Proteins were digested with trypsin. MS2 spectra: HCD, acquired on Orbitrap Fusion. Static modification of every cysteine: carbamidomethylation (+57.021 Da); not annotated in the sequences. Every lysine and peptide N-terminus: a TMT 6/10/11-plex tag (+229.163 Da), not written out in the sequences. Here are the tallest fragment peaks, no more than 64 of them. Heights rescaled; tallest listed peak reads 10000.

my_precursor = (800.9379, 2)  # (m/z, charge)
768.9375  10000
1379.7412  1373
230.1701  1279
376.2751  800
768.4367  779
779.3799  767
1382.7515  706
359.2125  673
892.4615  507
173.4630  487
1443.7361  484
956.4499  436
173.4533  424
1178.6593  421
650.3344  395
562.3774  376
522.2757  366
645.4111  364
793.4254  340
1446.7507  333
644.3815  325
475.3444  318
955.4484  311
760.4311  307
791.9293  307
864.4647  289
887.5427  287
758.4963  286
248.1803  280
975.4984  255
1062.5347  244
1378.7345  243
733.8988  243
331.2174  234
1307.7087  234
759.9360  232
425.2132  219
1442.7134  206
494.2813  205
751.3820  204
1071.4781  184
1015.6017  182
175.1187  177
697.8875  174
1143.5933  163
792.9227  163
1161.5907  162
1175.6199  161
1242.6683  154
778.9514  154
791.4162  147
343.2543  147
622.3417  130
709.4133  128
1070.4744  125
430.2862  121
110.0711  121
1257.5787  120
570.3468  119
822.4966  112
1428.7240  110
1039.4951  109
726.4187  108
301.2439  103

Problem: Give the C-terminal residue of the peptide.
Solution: Lysine (K)

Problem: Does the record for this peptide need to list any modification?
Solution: Yes; oxidation on M6.

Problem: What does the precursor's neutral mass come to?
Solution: First m/z − 1.00728, then × 2: 1599.861 Da.

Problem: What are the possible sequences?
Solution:
#1 EYQELM[Oxidation]SVK | very high, 99%

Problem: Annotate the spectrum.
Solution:
| m/z | ion |
|---|---|
| 230.1701 | intact tag |
| 331.2174 | a1 |
| 359.2125 | b1 |
| 376.2751 | y1 |
| 475.3444 | y2 |
| 494.2813 | a2 |
| 522.2757 | b2 |
| 562.3774 | y3 |
| 622.3417 | a3 |
| 645.4111 | y4-CH4SO |
| 650.3344 | b3 |
| 709.4133 | y4 |
| 751.3820 | a4 |
| 758.4963 | y5-CH4SO |
| 768.9375 | parent-CH4SO^2 |
| 779.3799 | b4 |
| 791.9293 | parent-H2O^2 |
| 822.4966 | y5 |
| 864.4647 | a5 |
| 887.5427 | y6-CH4SO |
| 892.4615 | b5 |
| 975.4984 | b6-CH4SO |
| 1015.6017 | y7-CH4SO |
| 1039.4951 | b6 |
| 1062.5347 | b7-CH4SO |
| 1178.6593 | y8-CH4SO |
| 1242.6683 | y8 |

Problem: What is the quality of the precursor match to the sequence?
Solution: Since the calculated m/z is 800.9365, the error works out to +1.8 ppm.

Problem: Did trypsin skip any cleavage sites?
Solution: There are none.